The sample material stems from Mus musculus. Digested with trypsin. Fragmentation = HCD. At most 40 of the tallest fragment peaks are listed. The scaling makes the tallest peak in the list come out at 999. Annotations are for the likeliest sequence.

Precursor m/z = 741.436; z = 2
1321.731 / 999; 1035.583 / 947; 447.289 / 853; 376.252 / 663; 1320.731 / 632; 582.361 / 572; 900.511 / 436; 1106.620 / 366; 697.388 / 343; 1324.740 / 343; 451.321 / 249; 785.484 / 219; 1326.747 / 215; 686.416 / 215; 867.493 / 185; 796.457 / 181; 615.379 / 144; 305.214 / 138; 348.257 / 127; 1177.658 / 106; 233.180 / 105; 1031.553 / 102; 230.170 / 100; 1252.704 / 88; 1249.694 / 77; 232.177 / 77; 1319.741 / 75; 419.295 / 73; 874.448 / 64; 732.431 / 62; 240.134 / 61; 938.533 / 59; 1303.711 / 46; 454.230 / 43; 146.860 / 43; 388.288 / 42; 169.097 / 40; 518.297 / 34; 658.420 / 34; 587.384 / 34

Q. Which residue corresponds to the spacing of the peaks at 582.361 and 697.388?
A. The gap equals 115.027 and corresponds to aspartate (D), which has a residue mass of 115.027.

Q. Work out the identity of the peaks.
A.
451.321 → y1 +K(+304.21)
582.361 → y2 +M
697.388 → y3 +D
796.457 → y4 +V
867.493 → y5 +A
938.533 → y6 +A
1035.583 → y7 +P
518.297 → y7(2+)
1106.620 → y8 +A
376.252 → b1 +(+304.21)-A
447.289 → b2 +A
615.379 → b4 +PA
686.416 → b5 +A
785.484 → b6 +V
900.511 → b7 +D
1031.553 → b8 +M
348.257 → a1
419.295 → a2
587.384 → a4
658.420 → a5
732.431 → prec-H2O(2+)
169.097 → internal AP
240.134 → internal APA
454.230 → internal PAAVD
305.214 → intact tag

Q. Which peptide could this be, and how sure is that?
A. (+304.21)-AAPAAVDMK(+304.21)
P(correct): 0.99
Close rivals: nothing close

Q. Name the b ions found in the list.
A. b1, b2, b4, b5, b6, b7 and b8.

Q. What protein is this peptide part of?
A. 5'-nucleotidase domain-containing protein 3 (Nt5dc3, Q3UHB1), residues 44 to 52.

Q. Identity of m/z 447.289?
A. The identity of the m/z 447.289 peak is b2: the first 2 residues (AA), charge 1+.

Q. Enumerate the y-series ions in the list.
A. y1, y2, y3, y4, y5, y6, y7 and y8.